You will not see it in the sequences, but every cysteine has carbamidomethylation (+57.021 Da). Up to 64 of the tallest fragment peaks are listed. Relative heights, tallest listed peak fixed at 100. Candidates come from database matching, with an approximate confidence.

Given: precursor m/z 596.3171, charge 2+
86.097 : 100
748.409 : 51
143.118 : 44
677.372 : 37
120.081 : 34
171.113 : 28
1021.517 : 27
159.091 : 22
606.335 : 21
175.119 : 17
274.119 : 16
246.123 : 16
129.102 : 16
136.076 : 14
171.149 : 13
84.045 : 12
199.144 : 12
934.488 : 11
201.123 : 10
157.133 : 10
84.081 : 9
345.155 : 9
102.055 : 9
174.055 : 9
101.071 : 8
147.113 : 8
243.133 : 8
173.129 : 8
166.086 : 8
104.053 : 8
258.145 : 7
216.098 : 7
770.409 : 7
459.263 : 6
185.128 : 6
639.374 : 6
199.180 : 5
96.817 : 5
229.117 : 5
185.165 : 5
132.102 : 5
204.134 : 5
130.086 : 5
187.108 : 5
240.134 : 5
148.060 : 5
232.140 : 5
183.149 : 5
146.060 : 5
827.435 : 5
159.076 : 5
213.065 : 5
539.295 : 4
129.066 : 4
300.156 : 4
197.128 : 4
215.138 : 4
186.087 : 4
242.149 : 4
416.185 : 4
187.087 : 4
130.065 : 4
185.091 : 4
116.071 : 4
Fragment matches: 175.119 y1 +R, 232.140 y2 +G, 459.263 y4 +NI, 606.335 y5 +F, 677.372 y6 +A, 748.409 y7 +A, 934.488 y8 +W, 1021.517 y9 +S, 171.113 b2 +AV, 258.145 b3 +S, 240.134 b3-H2O, 143.118 a2, 187.108 VS internal, 246.123 SW-CO internal, 274.119 SW internal, 345.155 SWA internal, 86.097 immonium L/I, 120.081 immonium F, 159.091 immonium W
Sequence: AVSWAAFNIGR - secure, 99%
Molecular formula: C55H82N16O14; Mass error: +0.0 ppm; Explained intensity: 61%; Cleavages seen: 8 of 10; Observed mass: 1190.620 Da; Order not fixed by the main ion series: A1-V2, N8-I9

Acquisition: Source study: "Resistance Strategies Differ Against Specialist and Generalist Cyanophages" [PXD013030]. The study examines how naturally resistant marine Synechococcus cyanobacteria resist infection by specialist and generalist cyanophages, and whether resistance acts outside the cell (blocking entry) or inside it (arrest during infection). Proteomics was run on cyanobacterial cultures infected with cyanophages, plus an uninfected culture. Sample conditions: organism: Synechococcus; treatment: cyanophage infection. Digestion: trypsin. Instrument = Q Exactive; fragmentation = HCD.